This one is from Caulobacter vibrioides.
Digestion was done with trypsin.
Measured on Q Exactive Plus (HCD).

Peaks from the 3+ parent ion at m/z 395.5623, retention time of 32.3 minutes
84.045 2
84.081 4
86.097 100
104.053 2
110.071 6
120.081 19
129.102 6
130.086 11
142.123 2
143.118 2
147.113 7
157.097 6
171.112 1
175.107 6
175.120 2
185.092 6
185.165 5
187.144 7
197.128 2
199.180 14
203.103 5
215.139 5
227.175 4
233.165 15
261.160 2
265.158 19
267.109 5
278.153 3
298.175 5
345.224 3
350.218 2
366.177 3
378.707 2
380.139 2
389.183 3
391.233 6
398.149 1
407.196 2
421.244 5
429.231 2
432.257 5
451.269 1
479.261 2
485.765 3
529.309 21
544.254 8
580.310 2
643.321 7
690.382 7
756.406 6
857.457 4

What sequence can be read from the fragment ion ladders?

In neutral form, the 3+ precursor at m/z 395.5623 has a mass of 1183.665 Da.

From a start of water plus a proton (19.018), the y ions read from the C-terminal end:
y1 147.113: +128.095 = K
y2 278.153: +131.040 = M
y3 407.196: +129.043 = E
y4 544.254: +137.058 = H
y5 643.321: +99.067 = V
y6 756.406: +113.085 = L/I
y7 857.457: +101.051 = T
Remainder from the last y ion to MH+: 327.22 = an open gap

Partial sequence: [327.22 Da]TLVHEMK. Each L may be isoleucine.

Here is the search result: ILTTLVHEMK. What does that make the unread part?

327.22 = ILT (calculated 327.216)
Calculated mass 1183.663 Da; observed 1183.665 Da.

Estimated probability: 99%
Fragment assignments: 86.097 -> imm(L/I), 199.180 -> a(2), 130.086 -> y(1)-NH3, 544.254 -> y(4), 187.144 -> LT-CO internal, 643.321 -> y(5), 147.113 -> y(1), 175.107 -> TT-CO internal, 756.406 -> y(6), 185.092 -> TT-H2O internal, 129.102 -> y(1)-H2O, 110.071 -> imm(H), 215.139 -> LT internal, 267.109 -> HE internal, 203.103 -> TT internal, 84.081 -> imm(K-NH3), 857.457 -> y(7), 227.175 -> b(2), 366.177 -> VHE internal, 278.153 -> y(2), 389.183 -> y(3)-H2O, 407.196 -> y(3), 84.045 -> imm(E-H2O), 479.261 -> LVHE internal, 197.128 -> LT-H2O internal, 350.218 -> LVH internal, 378.707 -> y(6)²⁺, 429.231 -> y(7)²⁺, 104.053 -> imm(M), 380.139 -> HEM-H2O internal, 451.269 -> TLVH internal, 398.149 -> HEM internal